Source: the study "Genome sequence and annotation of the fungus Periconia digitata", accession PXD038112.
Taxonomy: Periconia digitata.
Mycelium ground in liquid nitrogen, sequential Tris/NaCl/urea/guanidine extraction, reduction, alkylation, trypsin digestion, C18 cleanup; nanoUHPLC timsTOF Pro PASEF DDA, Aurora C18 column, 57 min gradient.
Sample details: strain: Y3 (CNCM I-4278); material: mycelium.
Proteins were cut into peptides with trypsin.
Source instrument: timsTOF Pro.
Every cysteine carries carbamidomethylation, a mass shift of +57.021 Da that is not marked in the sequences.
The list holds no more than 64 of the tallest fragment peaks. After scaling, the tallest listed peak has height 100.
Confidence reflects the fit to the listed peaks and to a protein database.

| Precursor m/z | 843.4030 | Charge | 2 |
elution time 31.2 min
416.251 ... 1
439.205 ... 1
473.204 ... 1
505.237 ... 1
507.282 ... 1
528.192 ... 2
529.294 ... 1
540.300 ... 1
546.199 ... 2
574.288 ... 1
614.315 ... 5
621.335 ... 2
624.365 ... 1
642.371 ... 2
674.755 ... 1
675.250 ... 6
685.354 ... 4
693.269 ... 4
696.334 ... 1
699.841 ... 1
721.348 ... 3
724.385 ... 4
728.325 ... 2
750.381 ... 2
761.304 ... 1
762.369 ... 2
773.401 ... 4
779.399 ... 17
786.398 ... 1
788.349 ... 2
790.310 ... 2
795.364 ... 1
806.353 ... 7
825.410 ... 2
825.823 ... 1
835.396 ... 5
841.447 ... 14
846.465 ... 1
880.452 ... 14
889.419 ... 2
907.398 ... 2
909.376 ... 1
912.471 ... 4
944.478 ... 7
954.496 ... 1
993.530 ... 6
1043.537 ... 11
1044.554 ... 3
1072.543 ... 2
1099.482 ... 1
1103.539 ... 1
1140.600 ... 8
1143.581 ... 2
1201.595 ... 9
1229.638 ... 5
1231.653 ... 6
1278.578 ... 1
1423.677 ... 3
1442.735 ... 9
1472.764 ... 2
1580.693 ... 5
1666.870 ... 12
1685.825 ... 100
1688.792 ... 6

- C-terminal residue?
  Lysine (K).

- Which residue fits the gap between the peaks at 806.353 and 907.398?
  The match is threonine (T): gap 101.045, residue mass 101.048.

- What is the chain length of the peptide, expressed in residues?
  Residues: 15.

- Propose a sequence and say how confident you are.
  EGTEEFITGTNVFNK
P(correct): 99%

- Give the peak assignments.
  y(7) (779.40), y(8) (880.45), y(10) (1140.60), b(7) (806.35), y(9) (993.53), b(6)-H2O (675.25), b(6) (693.27), b(8) (907.40), b(5) (546.20), y(7)-NH3 (762.37), b(5)-H2O (528.19), b(7)-H2O (788.35), y(5) (621.34), y(12)++ (699.84), b(12) (1278.58)

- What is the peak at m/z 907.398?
  At m/z 907.398 the ion is b(8), which denotes the first 8 residues (EGTEEFIT), charge 1+.